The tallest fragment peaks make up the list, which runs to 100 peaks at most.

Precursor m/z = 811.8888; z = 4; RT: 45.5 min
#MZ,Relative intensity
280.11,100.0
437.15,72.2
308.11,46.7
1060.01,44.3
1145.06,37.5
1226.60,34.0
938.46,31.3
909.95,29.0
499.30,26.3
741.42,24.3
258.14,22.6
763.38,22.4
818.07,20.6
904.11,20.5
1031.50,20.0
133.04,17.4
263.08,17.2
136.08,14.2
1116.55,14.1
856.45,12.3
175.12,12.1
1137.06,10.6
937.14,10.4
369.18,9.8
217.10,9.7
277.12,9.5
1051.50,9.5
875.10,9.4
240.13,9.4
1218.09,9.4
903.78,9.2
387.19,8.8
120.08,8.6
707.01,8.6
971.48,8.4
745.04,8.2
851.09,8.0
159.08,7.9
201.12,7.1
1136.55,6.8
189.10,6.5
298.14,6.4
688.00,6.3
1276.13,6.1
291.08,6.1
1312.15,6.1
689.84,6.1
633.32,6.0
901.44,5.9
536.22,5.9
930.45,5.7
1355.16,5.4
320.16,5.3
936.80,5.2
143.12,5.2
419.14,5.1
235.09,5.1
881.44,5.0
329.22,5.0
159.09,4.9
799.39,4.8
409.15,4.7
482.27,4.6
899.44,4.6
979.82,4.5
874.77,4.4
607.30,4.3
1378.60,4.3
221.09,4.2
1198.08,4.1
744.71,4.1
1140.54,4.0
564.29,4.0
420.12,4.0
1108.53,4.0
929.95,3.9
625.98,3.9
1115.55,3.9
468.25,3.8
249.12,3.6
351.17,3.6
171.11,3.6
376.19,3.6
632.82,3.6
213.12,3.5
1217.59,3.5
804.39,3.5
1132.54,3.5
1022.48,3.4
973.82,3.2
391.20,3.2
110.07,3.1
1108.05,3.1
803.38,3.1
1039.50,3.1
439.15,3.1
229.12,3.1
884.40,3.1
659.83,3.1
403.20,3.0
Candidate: C(cam)FEVSAVYGLGWGH(cam)VFNHRDDLEPINR (favoured, 70%)
Observed mass: 3243.526 Da
Assigned peaks:
175.12  y1 +R
499.30  y4 +PIN
741.42  y6 +LE
856.45  y7 +D
971.48  y8 +D
564.29  y9++ +R
632.82  y10++ +H
689.84  y11++ +N
763.38  y12++ +F
909.95  y14++ +H(cam)V
938.46  y15++ +G
625.98  y15+++
1031.50  y16++ +W
688.00  y16+++
1060.01  y17++ +G
707.01  y17+++
1116.55  y18++ +L
744.71  y18+++
1145.06  y19++ +G
1226.60  y20++ +Y
818.07  y20+++
1276.13  y21++ +V
851.09  y21+++
874.77  y22+++ +A
1355.16  y23++ +S
903.78  y23+++
936.80  y24+++ +V
979.82  y25+++ +E
308.11  b2 +C(cam)F
437.15  b3 +E
536.22  b4 +V
482.27  y4-NH3
804.39  y13-NH3++
901.44  y14-NH3++
929.95  y15-NH3++
1051.50  y17-NH3++
1108.05  y18-NH3++
1136.55  y19-NH3++
1217.59  y20-H2O++
1218.09  y20-NH3++
419.14  b3-H2O
133.04  a1
280.11  a2
409.15  a3
143.12  AV-CO internal
159.08  SA internal
171.11  AV internal
201.12  EV-CO internal
221.09  YG internal
229.12  EV internal
240.13  VSA-H2O internal
249.12  FE-CO internal
258.14  VSA internal
277.12  FE internal
320.16  VYG internal
376.19  FEV internal
387.19  EVSA internal
391.20  AVYG internal
110.07  immonium H
120.08  immonium F
136.08  immonium Y
159.09  immonium W
745.04  y18+++ isotope
875.10  y22+++ isotope
904.11  y23+++ isotope
930.45  y15-NH3++ isotope
937.14  y24+++ isotope
1137.06  y19-NH3++ isotope

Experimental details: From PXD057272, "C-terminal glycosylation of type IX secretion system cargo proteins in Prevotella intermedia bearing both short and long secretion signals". The sample was sourced from Prevotella intermedia ATCC 25611 = DSM 20706. Sample conditions: strain: ATCC 25611; medium: brain-heart infusion and tryptic soy broth with hemin, vitamin K and cysteine; time: 24 h growth. The proteins were cleaved with trypsin. Run on Orbitrap Fusion Lumos.